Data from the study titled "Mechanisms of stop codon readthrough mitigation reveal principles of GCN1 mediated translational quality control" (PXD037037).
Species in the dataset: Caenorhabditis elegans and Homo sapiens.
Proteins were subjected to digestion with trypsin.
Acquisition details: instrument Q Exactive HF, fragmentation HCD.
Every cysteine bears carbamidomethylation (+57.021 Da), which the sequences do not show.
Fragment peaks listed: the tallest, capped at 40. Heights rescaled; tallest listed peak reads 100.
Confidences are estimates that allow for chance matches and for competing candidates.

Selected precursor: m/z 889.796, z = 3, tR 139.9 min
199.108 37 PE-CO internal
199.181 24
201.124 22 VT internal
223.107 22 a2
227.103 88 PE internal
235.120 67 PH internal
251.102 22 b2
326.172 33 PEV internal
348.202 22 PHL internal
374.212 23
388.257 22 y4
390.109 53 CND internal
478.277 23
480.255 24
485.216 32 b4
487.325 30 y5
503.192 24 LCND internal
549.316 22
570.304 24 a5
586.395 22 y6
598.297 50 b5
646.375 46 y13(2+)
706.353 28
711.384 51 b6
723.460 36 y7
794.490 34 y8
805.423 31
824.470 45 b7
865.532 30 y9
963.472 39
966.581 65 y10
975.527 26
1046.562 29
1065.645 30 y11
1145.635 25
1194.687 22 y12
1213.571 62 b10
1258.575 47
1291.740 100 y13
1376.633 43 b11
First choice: YSPHLLLCNDYPEVTAAHVVAAVK
Estimated confidence: 0.99
Molecular formula: C121H187N31O35S | Monoisotopic mass: 2666.3527 Da | Share of listed intensity explained: 77% | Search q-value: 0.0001 | Organism: Caenorhabditis elegans | Precursor neutral mass: 2666.366 Da